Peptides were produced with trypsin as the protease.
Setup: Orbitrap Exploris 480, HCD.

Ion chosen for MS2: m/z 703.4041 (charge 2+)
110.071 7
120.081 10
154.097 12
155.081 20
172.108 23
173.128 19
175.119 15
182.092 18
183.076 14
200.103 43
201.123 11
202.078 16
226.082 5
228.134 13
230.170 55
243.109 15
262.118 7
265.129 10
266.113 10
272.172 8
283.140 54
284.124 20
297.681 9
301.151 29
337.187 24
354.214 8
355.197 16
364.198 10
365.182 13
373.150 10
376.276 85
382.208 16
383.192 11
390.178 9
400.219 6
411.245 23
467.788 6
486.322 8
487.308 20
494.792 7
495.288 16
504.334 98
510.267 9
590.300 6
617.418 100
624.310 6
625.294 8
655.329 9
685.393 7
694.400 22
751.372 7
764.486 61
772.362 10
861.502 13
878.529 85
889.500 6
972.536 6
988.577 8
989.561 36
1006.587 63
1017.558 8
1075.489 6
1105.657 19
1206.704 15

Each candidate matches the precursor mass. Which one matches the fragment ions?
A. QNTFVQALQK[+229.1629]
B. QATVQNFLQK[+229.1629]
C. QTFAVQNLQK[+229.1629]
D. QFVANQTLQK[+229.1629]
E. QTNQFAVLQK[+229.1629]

B; QATVQNFLQK[+229.1629].

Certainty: 99%
Fragment matches: 617.418 y3, 504.334 y2, 878.529 y5, 376.276 y1, 1006.587 y6, 764.486 y4, 230.170 tag ion, 283.140 b3-H2O, 200.103 b2, 989.561 y6-NH3, 301.151 b3, 172.108 a2, 694.400 precursor-H2O^2, 487.308 y2-NH3, 284.124 b3-NH3, 173.128 int(TV-CO), 1105.657 y7, 182.092 b2-H2O, 382.208 b4-H2O, 495.288 y6-NH3^2, 1206.704 y8, 243.109 int(QN), 183.076 b2-NH3, 861.502 y5-NH3, 228.134 int(VQ), 383.192 b4-NH3, 201.123 int(TV), 120.081 imm. F, 772.362 b7-NH3, 510.267 b5-H2O, 390.178 int(QNF), 625.294 b6-NH3, 486.322 y2-H2O, 262.118 int(NF), 624.310 b6-H2O, 400.219 b4